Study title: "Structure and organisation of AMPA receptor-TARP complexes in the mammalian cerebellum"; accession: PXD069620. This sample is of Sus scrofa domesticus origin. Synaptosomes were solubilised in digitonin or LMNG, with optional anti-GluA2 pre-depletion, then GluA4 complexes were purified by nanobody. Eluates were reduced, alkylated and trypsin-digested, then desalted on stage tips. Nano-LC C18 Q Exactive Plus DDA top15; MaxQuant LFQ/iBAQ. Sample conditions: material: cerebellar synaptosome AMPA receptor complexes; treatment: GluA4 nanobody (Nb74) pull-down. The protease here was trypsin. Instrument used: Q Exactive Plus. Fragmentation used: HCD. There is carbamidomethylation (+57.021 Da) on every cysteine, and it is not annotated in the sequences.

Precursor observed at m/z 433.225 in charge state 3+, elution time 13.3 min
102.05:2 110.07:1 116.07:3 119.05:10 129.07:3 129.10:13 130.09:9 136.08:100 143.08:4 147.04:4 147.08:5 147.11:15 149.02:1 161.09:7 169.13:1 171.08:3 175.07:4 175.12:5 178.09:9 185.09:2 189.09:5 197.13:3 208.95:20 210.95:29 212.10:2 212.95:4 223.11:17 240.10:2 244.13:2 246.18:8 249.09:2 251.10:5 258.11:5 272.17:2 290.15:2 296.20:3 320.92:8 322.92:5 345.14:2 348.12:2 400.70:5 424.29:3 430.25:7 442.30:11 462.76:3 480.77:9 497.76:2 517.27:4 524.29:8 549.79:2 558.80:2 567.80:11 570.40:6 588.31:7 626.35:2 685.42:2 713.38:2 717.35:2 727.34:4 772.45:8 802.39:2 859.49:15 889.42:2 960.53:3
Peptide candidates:
#1 YSSTSSDKPVVK, near certain, 99%
Modifications: none
Chemical formula: C56H92N14O21
Calculated monoisotopic mass: 1296.6561 Da
Share of listed intensity explained: 64%
Precursor neutral mass: 1296.653 Da
Matched peaks: {"imm(Y)": 136.08, "a2": 223.11, "y1": 147.11, "y8": 859.49, "y1-H2O": 129.10, "y11++": 567.80, "y4": 442.30, "y9++": 480.77, "y1-NH3": 130.09, "y10++": 524.29, "y7": 772.45, "y2": 246.18, "y8++": 430.25, "ST-CO internal": 161.09, "y5": 570.40, "b2": 251.10, "SS-CO internal": 147.08, "ST internal": 189.09, "SS internal": 175.07, "ST-H2O internal": 171.08, "y9": 960.53, "PV internal": 197.13, "PVV internal": 296.20, "y4-H2O": 424.29, "y6": 685.42, "y11-H2O++": 558.80, "DK internal": 244.13, "PV-CO internal": 169.13}